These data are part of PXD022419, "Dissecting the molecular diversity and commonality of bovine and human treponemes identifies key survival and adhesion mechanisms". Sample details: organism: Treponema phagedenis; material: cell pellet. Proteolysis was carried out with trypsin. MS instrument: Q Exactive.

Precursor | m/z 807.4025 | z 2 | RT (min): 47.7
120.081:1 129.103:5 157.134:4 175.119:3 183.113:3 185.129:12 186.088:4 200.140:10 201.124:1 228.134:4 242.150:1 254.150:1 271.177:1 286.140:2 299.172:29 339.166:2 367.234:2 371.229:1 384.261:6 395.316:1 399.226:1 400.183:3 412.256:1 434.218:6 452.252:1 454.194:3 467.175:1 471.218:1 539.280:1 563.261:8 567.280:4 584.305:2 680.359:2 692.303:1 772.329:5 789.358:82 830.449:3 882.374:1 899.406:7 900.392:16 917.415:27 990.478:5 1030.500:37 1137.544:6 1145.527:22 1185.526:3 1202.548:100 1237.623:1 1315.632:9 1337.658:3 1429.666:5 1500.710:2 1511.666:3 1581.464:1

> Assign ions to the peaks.
157.134 -> a2, 175.119 -> y1, 185.129 -> b2, 186.088 -> internal AN, 200.140 -> internal NI-CO, 228.134 -> internal NI, 242.150 -> internal IQ, 271.177 -> a3, 286.140 -> internal IGD, 299.172 -> b3, 384.261 -> a4, 399.226 -> internal IGDI, 400.183 -> internal NIGD, 412.256 -> b4, 434.218 -> y3, 452.252 -> b5-NH3, 563.261 -> y4, 567.280 -> b6-NH3, 584.305 -> b6, 680.359 -> b7-NH3, 692.303 -> y5, 772.329 -> y6-NH3, 789.358 -> y6, 899.406 -> y7-H2O, 900.392 -> y7-NH3, 917.415 -> y7, 1030.500 -> y8, 1145.527 -> y9, 1185.526 -> y10-NH3, 1202.548 -> y10, 1315.632 -> y11, 1429.666 -> y12, 1500.710 -> y13

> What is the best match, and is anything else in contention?
IANIGDIQPEEMQR [confident]

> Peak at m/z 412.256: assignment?
The signal at m/z 412.256 corresponds to b4, namely the first 4 residues (IANI), charge 1+.

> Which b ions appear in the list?
b2, b3, b4 and b6.